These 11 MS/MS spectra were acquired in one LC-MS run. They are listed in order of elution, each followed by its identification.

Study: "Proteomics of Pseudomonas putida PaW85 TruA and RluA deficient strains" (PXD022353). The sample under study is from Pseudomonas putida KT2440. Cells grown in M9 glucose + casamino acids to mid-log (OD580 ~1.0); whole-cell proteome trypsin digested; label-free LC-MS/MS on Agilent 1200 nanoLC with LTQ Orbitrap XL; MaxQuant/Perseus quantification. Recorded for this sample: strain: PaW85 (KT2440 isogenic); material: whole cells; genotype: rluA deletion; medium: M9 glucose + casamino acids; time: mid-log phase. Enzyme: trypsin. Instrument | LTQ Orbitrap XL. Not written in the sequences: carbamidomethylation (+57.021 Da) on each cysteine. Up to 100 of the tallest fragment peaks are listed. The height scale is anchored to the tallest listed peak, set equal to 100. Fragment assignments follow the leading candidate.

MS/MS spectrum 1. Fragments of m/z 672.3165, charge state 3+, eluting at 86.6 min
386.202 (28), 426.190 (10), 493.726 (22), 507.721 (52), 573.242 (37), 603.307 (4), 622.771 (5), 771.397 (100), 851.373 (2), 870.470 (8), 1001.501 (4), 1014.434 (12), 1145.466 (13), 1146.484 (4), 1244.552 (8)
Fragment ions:
- y5, 603.307
- y7 +PA, 771.397
- y7^2+, 386.202
- y8 +V, 870.470
- y9 +M, 1001.501
- b8, 851.373
- b8^2+, 426.190
- b9 +Y, 1014.434
- b9^2+, 507.721
- b10 +M, 1145.466
- b10^2+, 573.242
- b11 +V, 1244.552
- b11^2+, 622.771
Proposed peptides:
1. HAARDDQGYMVPAEEVAR	0.90
Mods: none | Precursor mass error: -2.5 ppm | Matched intensity: 92% | Backbone bonds with an ion: 5 of 17

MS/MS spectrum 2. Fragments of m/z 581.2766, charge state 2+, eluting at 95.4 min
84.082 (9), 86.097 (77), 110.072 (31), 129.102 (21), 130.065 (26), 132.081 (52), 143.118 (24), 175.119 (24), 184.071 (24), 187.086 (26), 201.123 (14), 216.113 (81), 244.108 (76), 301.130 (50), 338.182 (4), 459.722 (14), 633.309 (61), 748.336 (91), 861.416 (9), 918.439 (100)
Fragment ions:
- y1 +R, 175.119
- y2 +Y, 338.182
- y5 +GTH, 633.309
- y6 +D, 748.336
- y7 +I, 861.416
- y8 +G, 918.439
- y8^2+, 459.722
- b2 +GW, 244.108
- b3 +G, 301.130
- a2, 216.113
- Imm-L/I, 86.097
- Imm-H, 110.072
Proposed peptides:
1. GWGIDGTHYR	0.99
Mods: none | Precursor mass error: +2.0 ppm | Matched intensity: 76% | Backbone bonds with an ion: 6 of 9

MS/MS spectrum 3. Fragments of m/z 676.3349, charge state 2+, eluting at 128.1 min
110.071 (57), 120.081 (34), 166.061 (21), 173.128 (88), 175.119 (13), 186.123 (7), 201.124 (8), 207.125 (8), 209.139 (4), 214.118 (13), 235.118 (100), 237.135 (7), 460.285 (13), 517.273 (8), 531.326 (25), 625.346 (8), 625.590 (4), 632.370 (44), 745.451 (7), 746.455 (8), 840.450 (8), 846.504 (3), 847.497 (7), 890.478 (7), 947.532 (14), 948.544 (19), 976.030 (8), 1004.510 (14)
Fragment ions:
- y1 +R, 175.119
- y4 +VNE, 517.273
- y7 +PYI, 890.478
- y9 +GG, 1004.510
- Imm-F, 120.081
Proposed peptides:
1. EAFGGPYIVNER	0.90
Mods: none | Precursor mass error: -1.2 ppm | Matched intensity: 14% | Backbone bonds with an ion: 4 of 11

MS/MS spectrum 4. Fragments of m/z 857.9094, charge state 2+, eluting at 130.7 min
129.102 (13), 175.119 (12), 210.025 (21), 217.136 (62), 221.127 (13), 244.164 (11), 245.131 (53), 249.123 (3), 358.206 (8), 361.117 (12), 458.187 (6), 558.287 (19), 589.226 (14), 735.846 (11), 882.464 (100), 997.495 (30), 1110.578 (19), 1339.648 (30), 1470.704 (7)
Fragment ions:
- y2 +PK, 244.164
- y3 +N, 358.206
- y5 +AE, 558.287
- y12, 1339.648
- y13 +M, 1470.704
- y13^2+, 735.846
- b2 +ML, 245.131
- y1-H2O, 129.102
- a2, 217.136
Proposed peptides:
1. MLMNNLDPEVAENPK	0.90
Mods: none | Precursor mass error: -1.4 ppm | Matched intensity: 48% | Backbone bonds with an ion: 5 of 14

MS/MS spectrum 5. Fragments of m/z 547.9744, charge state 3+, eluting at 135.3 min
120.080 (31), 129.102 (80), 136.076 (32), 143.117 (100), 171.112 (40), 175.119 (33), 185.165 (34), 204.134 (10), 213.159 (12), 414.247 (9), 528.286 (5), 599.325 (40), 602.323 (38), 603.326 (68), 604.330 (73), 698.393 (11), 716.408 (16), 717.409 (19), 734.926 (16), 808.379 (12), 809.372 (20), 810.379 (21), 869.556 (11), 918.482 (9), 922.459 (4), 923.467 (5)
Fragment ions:
- y1 +R, 175.119
- y4 +PAA, 414.247
- y5 +N, 528.286
- y6 +A, 599.325
- y7 +V, 698.393
- y9 +GY, 918.482
- b2 +VI, 213.159
- a2, 185.165
- Imm-Y, 136.076
Proposed peptides:
1. VIAAAANLGYVANPAAR	0.90
Mods: none | Precursor mass error: +0.9 ppm | Matched intensity: 25% | Backbone bonds with an ion: 7 of 16

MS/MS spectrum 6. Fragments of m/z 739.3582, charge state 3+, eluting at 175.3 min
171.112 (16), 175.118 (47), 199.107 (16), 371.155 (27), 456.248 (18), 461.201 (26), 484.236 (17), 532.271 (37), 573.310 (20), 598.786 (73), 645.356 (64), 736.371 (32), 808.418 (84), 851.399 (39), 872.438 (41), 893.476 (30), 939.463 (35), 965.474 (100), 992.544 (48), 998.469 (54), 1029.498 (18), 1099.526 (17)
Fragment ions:
- y1 +R, 175.118
- y4 +EID, 532.271
- y5 +L, 645.356
- y6 +Y, 808.418
- y7 +M, 939.463
- y14^2+, 872.438
- y16^2+ +GE, 965.474
- y17^2+ +Q, 1029.498
Proposed peptides:
1. GTQGEGVRYESLMYLEIDR	0.90
Mods: none | Precursor mass error: -2.3 ppm | Matched intensity: 49% | Backbone bonds with an ion: 8 of 18

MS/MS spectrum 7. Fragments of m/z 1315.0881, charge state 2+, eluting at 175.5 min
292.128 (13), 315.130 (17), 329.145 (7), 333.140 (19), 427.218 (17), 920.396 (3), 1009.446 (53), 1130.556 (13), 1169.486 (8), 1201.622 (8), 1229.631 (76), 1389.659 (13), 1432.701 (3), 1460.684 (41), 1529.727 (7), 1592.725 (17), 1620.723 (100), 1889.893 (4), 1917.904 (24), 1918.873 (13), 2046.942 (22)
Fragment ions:
- y3 +QDA, 333.140
- y9, 1009.446
- y10 +C, 1169.486
- b3 +VDN, 329.145
- b10, 1130.556
- b11 +V, 1229.631
- b12 +C, 1389.659
- b13 +A, 1460.684
- b14 +C, 1620.723
- b17 +PSI, 1917.904
- b18 +E, 2046.942
- y3-H2O, 315.130
- a13, 1432.701
- a14, 1592.725
- a17, 1889.893
- internal-YQ, 292.128
- internal-PSIE, 427.218
Proposed peptides:
1. VDNVFGDRNLVCACPSIESYQDA	0.90
Mods: only the fixed ones | Precursor mass error: +1.2 ppm | Matched intensity: 93% | Backbone bonds with an ion: 9 of 22

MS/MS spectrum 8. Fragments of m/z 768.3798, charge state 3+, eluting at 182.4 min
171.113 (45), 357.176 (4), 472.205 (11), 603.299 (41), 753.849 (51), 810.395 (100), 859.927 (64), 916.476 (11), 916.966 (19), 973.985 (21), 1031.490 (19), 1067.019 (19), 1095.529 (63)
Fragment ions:
- y11^2+, 603.299
- y13^2+ +WD, 753.849
- y14^2+ +I, 810.395
- y15^2+ +V, 859.927
- y16^2+ +L, 916.476
- y17^2+ +D, 973.985
- y18^2+ +D, 1031.490
- y19^2+ +A, 1067.019
- y20^2+ +G, 1095.529
- b2 +LG, 171.113
- b4 +AD, 357.176
- b5 +D, 472.205
Proposed peptides:
1. LGADDLVIWDARGPQEFSGEK	0.90
Mods: none | Precursor mass error: -2.3 ppm | Matched intensity: 96% | Backbone bonds with an ion: 9 of 20

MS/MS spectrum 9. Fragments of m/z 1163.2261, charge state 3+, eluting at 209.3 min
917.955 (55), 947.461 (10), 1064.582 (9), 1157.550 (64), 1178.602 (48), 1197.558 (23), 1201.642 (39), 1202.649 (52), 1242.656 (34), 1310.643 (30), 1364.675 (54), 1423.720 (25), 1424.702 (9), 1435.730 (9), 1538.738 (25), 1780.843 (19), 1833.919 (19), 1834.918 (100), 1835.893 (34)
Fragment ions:
- y9, 1064.582
- y10 +N, 1178.602
- y11 +W, 1364.675
- y12 +A, 1435.730
- y16, 1835.893
- b8, 947.461
- b10 +SY, 1197.558
- b11 +L, 1310.643
- b12 +I, 1423.720
- b13 +D, 1538.738
- b15 +NQ, 1780.843
- p-NH3^3+, 1157.550
Proposed peptides:
1. RGEYDLNVSYLIDNQSGQAWNGNMFAQLKR	0.90
Mods: none | Precursor mass error: -5.0 ppm | Matched intensity: 53% | Backbone bonds with an ion: 11 of 29

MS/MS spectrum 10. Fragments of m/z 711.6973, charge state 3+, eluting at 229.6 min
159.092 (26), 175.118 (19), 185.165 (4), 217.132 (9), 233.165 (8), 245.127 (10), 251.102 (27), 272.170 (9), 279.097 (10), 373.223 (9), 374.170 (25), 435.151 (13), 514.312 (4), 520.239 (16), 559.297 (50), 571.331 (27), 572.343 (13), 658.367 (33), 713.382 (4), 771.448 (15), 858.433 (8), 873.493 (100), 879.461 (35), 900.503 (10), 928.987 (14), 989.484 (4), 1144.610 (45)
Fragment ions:
- y1 +R, 175.118
- y2 +P, 272.170
- y3 +T, 373.223
- y4 +W, 559.297
- y5 +V, 658.367
- y6 +L, 771.448
- y7 +E, 900.503
- y9 +PF, 1144.610
- b10, 858.433
- b11 +M, 989.484
- internal-PF-CO, 217.132
- internal-PF, 245.127
- internal-PFE, 374.170
- Imm-W, 159.092
Proposed peptides:
1. LSGSGTQGAVMPFELVWTPR	0.90
Mods: none | Precursor mass error: -1.1 ppm | Matched intensity: 50% | Backbone bonds with an ion: 9 of 19

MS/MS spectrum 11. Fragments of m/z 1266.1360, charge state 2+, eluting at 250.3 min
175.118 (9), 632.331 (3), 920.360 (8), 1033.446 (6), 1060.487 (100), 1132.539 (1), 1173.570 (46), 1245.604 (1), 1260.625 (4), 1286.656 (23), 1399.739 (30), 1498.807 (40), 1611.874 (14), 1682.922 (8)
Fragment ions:
- y1 +R, 175.118
- y6, 632.331
- y10, 1060.487
- y11 +L, 1173.570
- y12 +L, 1286.656
- y13 +L, 1399.739
- y14 +V, 1498.807
- y15 +I, 1611.874
- y16 +A, 1682.922
- b9, 920.360
- b10 +I, 1033.446
- b12 +VL, 1245.604
Proposed peptides:
1. GELTSDDMAIVLLLPTDDAALSDR	0.90
Mods: none | Precursor mass error: +4.0 ppm | Matched intensity: 98% | Backbone bonds with an ion: 9 of 23